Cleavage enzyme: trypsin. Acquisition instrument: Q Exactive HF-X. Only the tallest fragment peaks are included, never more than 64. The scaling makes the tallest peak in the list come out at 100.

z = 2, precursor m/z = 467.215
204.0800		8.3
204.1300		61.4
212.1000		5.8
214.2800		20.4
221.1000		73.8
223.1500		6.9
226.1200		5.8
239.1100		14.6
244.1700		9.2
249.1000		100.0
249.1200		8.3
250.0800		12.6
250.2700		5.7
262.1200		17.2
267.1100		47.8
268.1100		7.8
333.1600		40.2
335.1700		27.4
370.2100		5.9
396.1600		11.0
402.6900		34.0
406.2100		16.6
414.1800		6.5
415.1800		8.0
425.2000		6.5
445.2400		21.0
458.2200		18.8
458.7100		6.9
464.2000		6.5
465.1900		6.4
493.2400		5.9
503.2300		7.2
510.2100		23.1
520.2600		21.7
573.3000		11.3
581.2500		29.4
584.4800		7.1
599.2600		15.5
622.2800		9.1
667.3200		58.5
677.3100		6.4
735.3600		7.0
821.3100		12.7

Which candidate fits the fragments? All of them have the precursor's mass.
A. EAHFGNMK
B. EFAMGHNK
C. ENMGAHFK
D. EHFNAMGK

EHFNAMGK, option D. Matched b and y ions by option: 1 for A, 1 for B, 1 for C and 8 for D.

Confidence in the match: confident, 99%
What each peak is: 335.17 [y3], 406.21 [y4], 520.26 [y5], 667.32 [y6], 402.69 [y7++], 267.11 [b2], 414.18 [b3], 599.26 [b5], 503.23 [y5-NH3], 249.10 [b2-H2O], 396.16 [b3-H2O], 510.21 [b4-H2O], 581.25 [b5-H2O], 239.11 [a2], 458.71 [p-NH3++], 262.12 [internal FN]